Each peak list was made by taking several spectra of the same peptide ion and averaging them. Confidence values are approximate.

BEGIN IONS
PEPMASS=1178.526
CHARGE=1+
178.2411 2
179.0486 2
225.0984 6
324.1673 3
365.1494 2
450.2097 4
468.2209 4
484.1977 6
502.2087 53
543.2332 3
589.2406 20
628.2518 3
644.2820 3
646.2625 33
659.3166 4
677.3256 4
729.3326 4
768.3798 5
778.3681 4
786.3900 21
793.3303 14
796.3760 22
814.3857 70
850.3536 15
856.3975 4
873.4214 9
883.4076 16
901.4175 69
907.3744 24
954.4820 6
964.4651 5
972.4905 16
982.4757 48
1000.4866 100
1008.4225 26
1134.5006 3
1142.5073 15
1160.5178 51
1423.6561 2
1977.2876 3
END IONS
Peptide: GLTGGFGSHSVC[Carbamidomethyl] (99%)
Mods: carbamidomethylation on C12
Monoisotopic mass: 1177.5186 Da
Bonds covered: 10 of 11
Order not shown by the fragments: G1-L2
Ion assignments: 179.0486: y(1)+, 225.0984: SH internal, 324.1673: HSV internal, 365.1494: y(3)+, 484.1977: y(4)-H2O+, 502.2087: y(4)+, 589.2406: y(5)+, 628.2518: y(6)-H2O+, 646.2625: y(6)+, 659.3166: b(8)-H2O+, 677.3256: b(8)+, 786.3900: a(9)+, 793.3303: y(7)+, 796.3760: b(9)-H2O+, 814.3857: b(9)+, 850.3536: y(8)+, 873.4214: a(10)+, 883.4076: b(10)-H2O+, 901.4175: b(10)+, 907.3744: y(9)+, 972.4905: a(11)+, 982.4757: b(11)-H2O+, 1000.4866: b(11)+, 1008.4225: y(10)+, 1160.5178: parent-H2O+

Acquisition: The sample under study is from Homo sapiens. Method used for fragmentation: HCD.